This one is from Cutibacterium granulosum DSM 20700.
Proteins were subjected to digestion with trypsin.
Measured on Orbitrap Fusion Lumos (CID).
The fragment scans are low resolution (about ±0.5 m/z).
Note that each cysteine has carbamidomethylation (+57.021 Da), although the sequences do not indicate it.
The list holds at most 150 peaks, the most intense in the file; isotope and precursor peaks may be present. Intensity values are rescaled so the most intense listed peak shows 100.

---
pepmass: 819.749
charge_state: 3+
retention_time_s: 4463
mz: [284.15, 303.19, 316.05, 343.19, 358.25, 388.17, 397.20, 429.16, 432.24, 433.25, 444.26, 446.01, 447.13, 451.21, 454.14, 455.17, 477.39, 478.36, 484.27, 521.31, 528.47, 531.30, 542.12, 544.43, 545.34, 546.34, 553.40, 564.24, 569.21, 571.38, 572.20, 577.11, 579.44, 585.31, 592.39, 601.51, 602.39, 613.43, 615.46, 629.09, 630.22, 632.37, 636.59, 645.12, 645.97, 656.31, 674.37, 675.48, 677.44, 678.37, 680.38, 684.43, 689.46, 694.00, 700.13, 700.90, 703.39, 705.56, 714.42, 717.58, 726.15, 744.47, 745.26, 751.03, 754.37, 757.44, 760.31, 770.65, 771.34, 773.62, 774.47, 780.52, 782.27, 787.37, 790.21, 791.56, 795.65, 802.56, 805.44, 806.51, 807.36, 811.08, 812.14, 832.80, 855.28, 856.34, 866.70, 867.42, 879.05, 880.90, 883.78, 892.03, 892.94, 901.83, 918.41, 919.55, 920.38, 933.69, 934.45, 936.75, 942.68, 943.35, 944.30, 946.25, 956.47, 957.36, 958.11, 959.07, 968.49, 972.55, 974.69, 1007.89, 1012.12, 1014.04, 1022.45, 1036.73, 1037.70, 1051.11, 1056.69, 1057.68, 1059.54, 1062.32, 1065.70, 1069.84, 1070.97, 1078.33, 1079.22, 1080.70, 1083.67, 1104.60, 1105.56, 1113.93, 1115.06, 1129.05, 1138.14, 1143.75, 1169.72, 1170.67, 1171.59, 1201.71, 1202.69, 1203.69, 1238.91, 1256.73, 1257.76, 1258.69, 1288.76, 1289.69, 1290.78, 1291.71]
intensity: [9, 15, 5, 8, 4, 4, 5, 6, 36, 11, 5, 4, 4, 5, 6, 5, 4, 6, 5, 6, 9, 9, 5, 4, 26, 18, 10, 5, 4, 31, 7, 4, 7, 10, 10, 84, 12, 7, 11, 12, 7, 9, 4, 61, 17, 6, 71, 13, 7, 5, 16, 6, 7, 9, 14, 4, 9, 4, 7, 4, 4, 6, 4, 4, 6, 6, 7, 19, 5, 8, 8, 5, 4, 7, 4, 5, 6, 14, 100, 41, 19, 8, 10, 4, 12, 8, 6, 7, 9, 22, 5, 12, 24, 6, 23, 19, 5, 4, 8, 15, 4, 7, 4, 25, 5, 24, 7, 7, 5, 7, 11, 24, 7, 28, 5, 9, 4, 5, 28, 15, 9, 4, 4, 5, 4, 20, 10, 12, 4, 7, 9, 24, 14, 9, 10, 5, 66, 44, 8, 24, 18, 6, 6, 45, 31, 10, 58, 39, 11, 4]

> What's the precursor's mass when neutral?
2456.225 Da [(m/z − 1.00728) × 3].

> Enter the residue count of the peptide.
The peptide has 22 residues.

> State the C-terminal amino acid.
Arginine (R)

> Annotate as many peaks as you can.
y3 +AGR (303.19), y4 +E (432.24), y5 +L (545.34), y6 +E (674.37), y7 +M (805.44), y9 +WL (1104.60), y10 +P (1201.71), y10++ (601.51), y11 +S (1288.76), y11++ (645.12), y15++ (855.28), y18++ +FSA (1007.89), b4 (444.26), b10 (1056.69), b11 +I (1169.72), b11++ (585.31), b12 +S (1256.73), b12++ (629.09), b13++ +P (677.44), b14++ +W (770.65), b17++ +LME (957.36), b19++ +LE (1078.33), b20++ +A (1113.93), y4 isotope (433.25), y6 isotope (675.48), b10 isotope (1057.68), b11 isotope (1170.67), y10 isotope (1202.69), b12 isotope (1257.76), y11 isotope (1289.69)

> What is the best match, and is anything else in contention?
SDIQFSAGHLISPWLMELEAGR
Estimated confidence: near certain